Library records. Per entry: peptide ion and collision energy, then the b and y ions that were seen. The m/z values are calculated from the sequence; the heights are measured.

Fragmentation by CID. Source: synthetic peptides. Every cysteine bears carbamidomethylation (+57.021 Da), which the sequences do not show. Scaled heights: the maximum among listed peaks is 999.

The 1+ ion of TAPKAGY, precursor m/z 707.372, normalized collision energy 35
[310.140, 999] [y3] [270.145, 779] [b3] [526.298, 649] [b6] [398.240, 450] [b4] [239.103, 250] [y2]
[535.287, 190] [y5] [438.235, 120] [y4] [469.277, 120] [b5] [606.325, 70] [y6]

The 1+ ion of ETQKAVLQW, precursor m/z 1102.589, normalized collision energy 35
[898.499, 999] [b8] [657.357, 759] [b6] [770.441, 679] [b7] [744.440, 290] [y6] [558.288, 230] [b5]
[487.251, 110] [b4] [973.547, 110] [y8] [872.499, 70] [y7] [616.345, 60] [y5] [359.156, 30] [b3]
[446.240, 20] [y3]

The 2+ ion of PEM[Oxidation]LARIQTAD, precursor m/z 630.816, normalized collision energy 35
[528.779, 999] [b9++] [564.298, 879] [b10++] [478.255, 839] [b8++] [955.503, 799] [b8] [774.410, 400] [y7]
[827.444, 400] [b7] [1034.530, 400] [y9] [887.495, 360] [y8] [374.138, 320] [b3] [703.373, 320] [y6]
[714.360, 320] [b6] [414.226, 200] [b7++] [227.103, 160] [b2] [487.222, 160] [b4] [558.259, 160] [b5]
[582.290, 160] [y10++] [306.130, 120] [y3] [434.188, 120] [y4] [547.272, 120] [y5] [357.684, 80] [b6++]
[1056.551, 80] [b9] [444.251, 40] [y8++] [517.769, 40] [y9++]

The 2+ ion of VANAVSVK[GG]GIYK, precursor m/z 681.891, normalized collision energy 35
[908.520, 999] [y7] [480.282, 390] [y4] [596.838, 330] [y10++] [1007.588, 330] [y8] [722.420, 300] [y5]
[356.193, 190] [b4] [455.261, 170] [b5] [821.488, 170] [y6] [883.500, 150] [b8] [310.176, 140] [y2]
[285.156, 130] [b3] [1053.605, 120] [b10] [632.356, 100] [y11++] [1078.625, 100] [y9] [1216.668, 80] [b11]
[641.362, 50] [b7] [423.260, 30] [y3] [542.293, 30] [b6] [1192.668, 30] [y10] [504.298, 20] [y8++]
[539.816, 20] [y9++] [940.521, 20] [b9] [411.248, 10] [y6++]

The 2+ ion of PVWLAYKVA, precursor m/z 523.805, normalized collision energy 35
[479.281, 999] [b8++] [480.282, 599] [y4] [850.482, 579] [y7] [858.487, 370] [b7] [551.319, 330] [y5]
[664.403, 310] [y6] [496.292, 270] [b4] [730.392, 240] [b6] [197.128, 220] [b2] [383.208, 220] [b3]
[429.747, 220] [b7++] [567.329, 200] [b5] [957.556, 120] [b8] [189.123, 110] [y2] [317.218, 100] [y3]
[425.745, 40] [y7++] [475.279, 40] [y8++] [949.551, 20] [y8]

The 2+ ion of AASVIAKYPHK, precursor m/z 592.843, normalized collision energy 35
[743.420, 999] [y6] [856.504, 789] [y7] [544.288, 669] [y4] [521.806, 649] [y9++] [672.383, 420] [y5]
[804.461, 390] [b8] [513.303, 380] [b6] [519.790, 360] [b10++] [381.224, 350] [y3] [1038.573, 230] [b10]
[478.290, 220] [y8++] [284.172, 210] [y2] [329.182, 190] [b4] [641.398, 190] [b7] [442.266, 180] [b5]
[428.756, 160] [y7++] [230.114, 90] [b3] [557.324, 90] [y10++] [901.514, 90] [b9] [1042.604, 60] [y9]
[955.572, 50] [y8] [372.214, 40] [y6++] [336.695, 10] [y5++] [451.261, 10] [b9++]